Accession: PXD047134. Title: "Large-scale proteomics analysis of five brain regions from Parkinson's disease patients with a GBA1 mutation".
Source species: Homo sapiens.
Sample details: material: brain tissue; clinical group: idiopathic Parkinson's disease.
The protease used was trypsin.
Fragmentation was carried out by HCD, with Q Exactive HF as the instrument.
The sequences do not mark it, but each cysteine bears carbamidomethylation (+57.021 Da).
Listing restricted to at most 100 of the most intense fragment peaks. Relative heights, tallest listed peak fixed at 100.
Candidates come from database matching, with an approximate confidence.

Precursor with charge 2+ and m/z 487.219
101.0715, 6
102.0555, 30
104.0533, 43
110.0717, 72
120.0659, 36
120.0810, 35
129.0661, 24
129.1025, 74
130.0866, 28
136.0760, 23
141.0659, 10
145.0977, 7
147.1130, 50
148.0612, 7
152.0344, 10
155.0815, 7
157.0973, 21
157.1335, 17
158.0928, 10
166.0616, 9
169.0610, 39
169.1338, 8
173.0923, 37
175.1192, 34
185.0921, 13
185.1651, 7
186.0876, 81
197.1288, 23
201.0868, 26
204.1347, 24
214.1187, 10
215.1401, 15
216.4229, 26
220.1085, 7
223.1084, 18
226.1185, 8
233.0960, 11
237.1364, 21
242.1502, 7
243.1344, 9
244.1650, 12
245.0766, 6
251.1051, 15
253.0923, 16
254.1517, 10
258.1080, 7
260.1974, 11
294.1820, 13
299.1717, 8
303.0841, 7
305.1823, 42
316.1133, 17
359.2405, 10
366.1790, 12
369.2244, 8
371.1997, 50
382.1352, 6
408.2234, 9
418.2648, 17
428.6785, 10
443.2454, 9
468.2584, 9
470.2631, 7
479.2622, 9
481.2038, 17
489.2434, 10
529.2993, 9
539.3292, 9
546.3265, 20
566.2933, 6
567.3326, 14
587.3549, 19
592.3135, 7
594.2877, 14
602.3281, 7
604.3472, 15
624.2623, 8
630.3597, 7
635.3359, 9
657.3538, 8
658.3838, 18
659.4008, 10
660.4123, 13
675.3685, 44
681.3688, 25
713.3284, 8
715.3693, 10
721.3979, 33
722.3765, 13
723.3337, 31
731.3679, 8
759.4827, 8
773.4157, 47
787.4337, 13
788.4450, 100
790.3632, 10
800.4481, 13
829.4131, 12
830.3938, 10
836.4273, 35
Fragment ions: imm H at 110.0717; imm M at 104.0533; y1 at 120.0659; b6 at 723.3337; y1-18 at 102.0555; b2 at 237.1364; b4 at 481.2038; y2 at 251.1051; b5 at 594.2877; b3 at 366.1790; y2-18 at 233.0960; y7-18^2+ at 428.6785; a5 at 566.2933
Top candidate: VHEDIEMT
How sure: 0.75
Precursor neutral mass: 972.423 Da